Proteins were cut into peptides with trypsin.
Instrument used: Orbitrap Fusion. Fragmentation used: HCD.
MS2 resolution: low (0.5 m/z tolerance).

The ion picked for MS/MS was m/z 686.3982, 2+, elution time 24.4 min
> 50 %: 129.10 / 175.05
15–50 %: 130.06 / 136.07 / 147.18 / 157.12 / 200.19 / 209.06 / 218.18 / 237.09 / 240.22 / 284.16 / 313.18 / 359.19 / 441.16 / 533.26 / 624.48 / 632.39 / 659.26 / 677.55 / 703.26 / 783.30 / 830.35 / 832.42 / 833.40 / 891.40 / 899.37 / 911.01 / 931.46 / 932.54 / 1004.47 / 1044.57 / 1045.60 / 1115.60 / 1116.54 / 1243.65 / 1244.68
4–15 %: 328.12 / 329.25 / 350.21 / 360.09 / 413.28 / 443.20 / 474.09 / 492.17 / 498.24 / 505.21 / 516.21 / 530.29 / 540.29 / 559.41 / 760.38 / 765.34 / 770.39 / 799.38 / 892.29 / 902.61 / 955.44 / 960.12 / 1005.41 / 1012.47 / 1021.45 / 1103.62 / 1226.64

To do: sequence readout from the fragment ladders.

A neutral mass of 1370.782 Da follows from the precursor at m/z 686.3982 with charge 2+.

y-ion series, C-terminus onward, starting at 19.018 (water plus a proton):
y1 147.18: +128.16 = K/Q
y2 218.18: +71.00 = A
y 533.26: +315.08 = a gap (could be E + W, in either order)
y 632.39: +99.13 = V
y 832.42: +200.03 = a gap (could be A + E, or C + P, or L/I + S, or T + V, in either order)
y 931.46: +99.04 = V
y 1044.57: +113.11 = L/I
y 1115.60: +71.03 = A
y 1243.65: +128.05 = K/Q
What remains between the final y ion and the whole peptide (MH+)? 128.14 = K/Q

b fragments, read from the N-terminus, starting with one proton (1.007):
b 328.12: +327.11 = a gap, left open
b 441.16: +113.04 = L/I
b 540.29: +99.13 = V

The steps fix (K/Q)(K/Q)ALV[gap 200.03]V[gap 315.08]A(K/Q), where a mass stands for residues that they leave open. I and L are not distinguished.

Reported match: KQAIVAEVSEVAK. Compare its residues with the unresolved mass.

AE accounts for the 200.03 gap (calc. 200.080).
SEV accounts for the 315.08 gap (calc. 315.143).
The peptide's calculated mass is 1370.777 Da.

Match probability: 99%
Annotated peaks: [(147.18, "y1"), (218.18, "y2"), (533.26, "y5"), (632.39, "y6"), (832.42, "y8"), (931.46, "y9"), (1044.57, "y10"), (1115.60, "y11"), (1243.65, "y12"), (328.12, "b3"), (441.16, "b4"), (540.29, "b5"), (129.10, "y1-H2O"), (200.19, "y2-H2O"), (516.21, "y5-NH3"), (1226.64, "y12-NH3"), (413.28, "a4"), (677.55, "parent-H2O++"), (833.40, "y8 iso1"), (932.54, "y9 iso1"), (1045.60, "y10 iso1"), (1116.54, "y11 iso1"), (1244.68, "y12 iso1")]